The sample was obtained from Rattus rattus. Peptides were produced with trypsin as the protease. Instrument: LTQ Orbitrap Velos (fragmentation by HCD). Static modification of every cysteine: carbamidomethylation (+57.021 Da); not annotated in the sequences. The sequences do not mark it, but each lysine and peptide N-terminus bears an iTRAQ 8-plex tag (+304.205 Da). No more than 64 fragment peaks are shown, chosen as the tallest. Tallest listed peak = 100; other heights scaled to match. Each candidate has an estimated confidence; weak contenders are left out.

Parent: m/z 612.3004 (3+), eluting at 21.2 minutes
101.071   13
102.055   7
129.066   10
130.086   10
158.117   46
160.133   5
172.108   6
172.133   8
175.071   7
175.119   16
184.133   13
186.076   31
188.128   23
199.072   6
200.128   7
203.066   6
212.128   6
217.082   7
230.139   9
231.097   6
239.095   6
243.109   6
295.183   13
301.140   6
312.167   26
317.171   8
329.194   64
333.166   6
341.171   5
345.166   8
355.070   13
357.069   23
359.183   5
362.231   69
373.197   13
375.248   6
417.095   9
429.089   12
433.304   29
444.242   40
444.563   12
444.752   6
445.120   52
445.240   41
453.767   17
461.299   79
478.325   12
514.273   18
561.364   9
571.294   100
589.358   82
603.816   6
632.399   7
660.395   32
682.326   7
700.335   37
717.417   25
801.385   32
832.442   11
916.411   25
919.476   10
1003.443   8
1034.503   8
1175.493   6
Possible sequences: {"GVQAGN(deam)SDTEGGQPGR": "99%"}
Modified residues: deamidation on N6
Theoretical neutral mass: 1833.8760 Da
Bond coverage: 13 of 15
From protein: Apoptotic chromatin condensation inducer in the nucleus (Acin1, E9PST5)
Measured neutral mass: 1833.879 Da
Residues the ladder does not order: G12-Q13, P14-G15
Labelled peaks:
immonium Q	101.071
immonium E	102.055
int. AG	129.066
int. N(deam)S-CO	175.071
y1	175.119
int. DT-H2O	199.072
int. N(deam)S	203.066
int. DT	217.082
int. TE	231.097
int. GGQ	243.109
y3-NH3	312.167
y3	329.194
b1	362.231
a2	433.304
b2	461.299
y5	514.273
a3	561.364
y6	571.294
b3	589.358
a4	632.399
b4	660.395
y7-H2O	682.326
y7	700.335
b5	717.417
y8	801.385
b6	832.442
y9	916.411
b7	919.476
y10	1003.443
b8	1034.503
y12	1175.493